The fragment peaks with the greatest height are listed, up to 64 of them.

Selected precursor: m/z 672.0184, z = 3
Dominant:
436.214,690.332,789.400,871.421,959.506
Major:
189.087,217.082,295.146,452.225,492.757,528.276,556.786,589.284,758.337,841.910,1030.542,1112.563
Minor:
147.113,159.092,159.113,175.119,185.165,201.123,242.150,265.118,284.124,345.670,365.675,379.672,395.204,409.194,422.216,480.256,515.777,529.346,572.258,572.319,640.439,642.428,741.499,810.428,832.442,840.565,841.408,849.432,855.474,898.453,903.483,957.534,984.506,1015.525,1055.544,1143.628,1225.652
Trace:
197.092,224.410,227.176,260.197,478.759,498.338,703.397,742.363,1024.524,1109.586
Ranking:
* RHDYWLLAGIVTHGYGR (99%)
PTMs: none | Chemical formula: C93H136N28O23 | Calculated monoisotopic mass: 2013.0333 Da | Explained intensity: 70% | Bonds covered: 13 of 16 | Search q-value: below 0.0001 | Measured neutral mass: 2013.033 Da | Order not fixed by the main ion series: R1-D3, Y15-G16
Annotated peaks: 159.092 [imm W] | 175.119 [y1] | 201.123 [internal VT] | 227.176 [internal LL] | 242.150 [internal LAG] | 295.146 [y5++] | 345.670 [y6++] | 379.672 [b5++] | 395.204 [y3] | 409.194 [b3] | 436.214 [b6++] | 452.225 [y4] | 480.256 [y9++] | 492.757 [b7++] | 515.777 [y10++] | 528.276 [b8++] | 556.786 [b9++] | 572.258 [b4] | 572.319 [y11++] | 589.284 [y5] | 690.332 [y6] | 758.337 [b5] | 789.400 [y7] | 810.428 [b14++] | 871.421 [b6] | 959.506 [y9] | 984.506 [b7] | 1030.542 [y10] | 1055.544 [b8] | 1112.563 [b9] | 1143.628 [y11] | 1225.652 [b10]

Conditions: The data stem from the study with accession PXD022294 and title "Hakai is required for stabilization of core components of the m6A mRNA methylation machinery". The material is from Drosophila melanogaster. Recorded for this sample: strain: S2R+; material: cells; genotype: control knockdown (lacZ dsRNA). Protease for the digest: trypsin. Spectra from Q Exactive Plus, fragmentation method HCD.